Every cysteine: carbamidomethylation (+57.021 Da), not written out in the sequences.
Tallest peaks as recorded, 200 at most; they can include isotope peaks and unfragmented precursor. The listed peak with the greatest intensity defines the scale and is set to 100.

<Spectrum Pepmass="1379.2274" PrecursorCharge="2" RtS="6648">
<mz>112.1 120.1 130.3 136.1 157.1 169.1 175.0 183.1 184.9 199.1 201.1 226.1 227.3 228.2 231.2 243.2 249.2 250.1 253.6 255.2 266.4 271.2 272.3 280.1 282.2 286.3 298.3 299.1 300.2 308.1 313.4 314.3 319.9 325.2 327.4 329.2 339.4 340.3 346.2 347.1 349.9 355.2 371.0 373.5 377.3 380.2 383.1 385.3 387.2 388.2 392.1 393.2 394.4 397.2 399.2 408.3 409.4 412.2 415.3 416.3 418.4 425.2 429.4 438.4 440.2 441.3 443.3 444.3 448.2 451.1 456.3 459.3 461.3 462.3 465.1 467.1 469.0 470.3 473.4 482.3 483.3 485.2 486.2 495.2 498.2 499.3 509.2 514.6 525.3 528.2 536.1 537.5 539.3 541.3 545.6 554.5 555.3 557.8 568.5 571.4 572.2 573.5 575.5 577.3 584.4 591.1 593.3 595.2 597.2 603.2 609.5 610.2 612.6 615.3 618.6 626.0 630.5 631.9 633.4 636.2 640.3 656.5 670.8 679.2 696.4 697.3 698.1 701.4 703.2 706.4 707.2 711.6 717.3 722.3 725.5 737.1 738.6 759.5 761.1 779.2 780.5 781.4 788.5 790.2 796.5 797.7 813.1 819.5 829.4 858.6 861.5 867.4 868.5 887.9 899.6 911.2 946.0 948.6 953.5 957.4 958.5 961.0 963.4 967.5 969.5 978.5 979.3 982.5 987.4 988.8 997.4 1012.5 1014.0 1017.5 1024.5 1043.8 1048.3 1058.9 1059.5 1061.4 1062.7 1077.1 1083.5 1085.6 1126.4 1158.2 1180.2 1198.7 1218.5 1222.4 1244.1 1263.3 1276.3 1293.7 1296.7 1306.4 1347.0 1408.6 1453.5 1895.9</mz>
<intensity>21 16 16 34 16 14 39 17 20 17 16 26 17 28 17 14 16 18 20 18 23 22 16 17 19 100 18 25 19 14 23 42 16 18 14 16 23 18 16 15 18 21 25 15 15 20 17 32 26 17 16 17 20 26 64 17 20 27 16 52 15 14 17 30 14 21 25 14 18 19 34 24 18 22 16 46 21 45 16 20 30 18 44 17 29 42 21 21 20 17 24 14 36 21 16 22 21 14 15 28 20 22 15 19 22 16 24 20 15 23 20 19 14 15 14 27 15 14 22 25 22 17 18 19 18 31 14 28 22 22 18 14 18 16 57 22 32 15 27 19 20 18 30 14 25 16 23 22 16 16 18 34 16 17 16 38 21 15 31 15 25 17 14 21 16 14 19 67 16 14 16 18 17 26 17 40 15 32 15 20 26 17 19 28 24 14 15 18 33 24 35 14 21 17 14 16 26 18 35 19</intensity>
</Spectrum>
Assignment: VDALVAAGVDVLLIDSSHGHSEGVLQR (0.99)
Molecular formula: C119H197N35O40
Mass error: -2.0 ppm
Intensity explained: 15%
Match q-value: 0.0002
Precursor neutral mass: 2756.440 Da
Residues the ladder does not order: V1-A3, V11-I14, S16-H18, G19-H20, E22-V24, L25-Q26
Interpreted peaks:
y1+ 175.0
b3+ 286.3
b4+ 399.2
y3+ 416.3
a5+ 470.3
b5+ 498.2
a6+ 541.3
b7+ 640.3
b8-H2O+ 679.2
b8+ 697.3
b8+ 13C 698.1
y6+ 701.4
y7+ 788.5
b9+ 796.5
b9+ 13C 797.7
b10+ 911.2
y9+ 982.5
y12+ 1293.7
y13+ 1408.6

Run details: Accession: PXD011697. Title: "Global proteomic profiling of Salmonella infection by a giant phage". Sample conditions: organism: Salmonella enterica serovar Typhimurium; material: cells; medium: M9CA medium with glucose. Peptides were produced with trypsin as the protease. The data come from Orbitrap Fusion Lumos. Fragments were measured at unit resolution, so match them within 0.5 m/z.